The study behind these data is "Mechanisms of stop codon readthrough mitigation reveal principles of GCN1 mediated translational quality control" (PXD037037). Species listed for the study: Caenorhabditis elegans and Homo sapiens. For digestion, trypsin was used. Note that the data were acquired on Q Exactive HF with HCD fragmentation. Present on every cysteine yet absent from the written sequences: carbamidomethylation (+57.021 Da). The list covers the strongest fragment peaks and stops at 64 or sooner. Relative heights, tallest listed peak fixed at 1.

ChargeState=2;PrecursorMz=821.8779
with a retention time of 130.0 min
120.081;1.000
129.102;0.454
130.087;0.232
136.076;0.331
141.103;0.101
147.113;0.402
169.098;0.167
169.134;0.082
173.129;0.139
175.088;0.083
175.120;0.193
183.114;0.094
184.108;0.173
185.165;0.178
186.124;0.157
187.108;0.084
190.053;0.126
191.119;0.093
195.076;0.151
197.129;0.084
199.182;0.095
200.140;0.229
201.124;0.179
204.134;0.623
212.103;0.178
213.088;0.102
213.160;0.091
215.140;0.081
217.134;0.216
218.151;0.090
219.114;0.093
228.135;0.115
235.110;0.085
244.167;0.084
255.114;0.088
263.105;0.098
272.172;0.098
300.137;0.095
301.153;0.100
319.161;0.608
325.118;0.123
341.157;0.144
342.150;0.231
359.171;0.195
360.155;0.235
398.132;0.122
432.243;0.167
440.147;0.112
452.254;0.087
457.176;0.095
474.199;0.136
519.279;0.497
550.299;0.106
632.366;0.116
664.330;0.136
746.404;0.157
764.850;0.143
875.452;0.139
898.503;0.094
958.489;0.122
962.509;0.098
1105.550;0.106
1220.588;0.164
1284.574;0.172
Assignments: 120.08 is Imm-F; 204.13 is y2; 319.16 is y3; 519.28 is y5; 129.10 is y1-H2O; 147.11 is y1; 360.16 is PFD internal; 130.09 is y1-NH3; 200.14 is NI-CO internal; 359.17 is b3; 201.12 is IS internal; 212.10 is b2; 184.11 is a2; 1284.57 is y11; 432.24 is y4; 186.12 is y2-H2O; 746.40 is y7; 195.08 is b2-NH3; 341.16 is b3-H2O; 764.85 is y13²⁺; 875.45 is y8; 173.13 is IS-CO internal; 474.20 is b4; 958.49 is y9-CH4SO; 632.37 is y6; 228.14 is NI internal; 1105.55 is y10-CH4SO; 301.15 is y3-H2O; 263.11 is FD internal; 457.18 is b4-NH3; 183.11 is IS-H2O internal; 235.11 is FD-CO internal; 187.11 is y2-NH3
Ranked matches:
  NPFDFM[Oxidation]ENISIDGK (0.99)
Mods: oxidation on M6 | Formula: C72H107N17O25S | Mass error: +4.1 ppm | Bonds covered: 12 of 13 | Taxon: Caenorhabditis elegans | Neutral mass: 1641.741 Da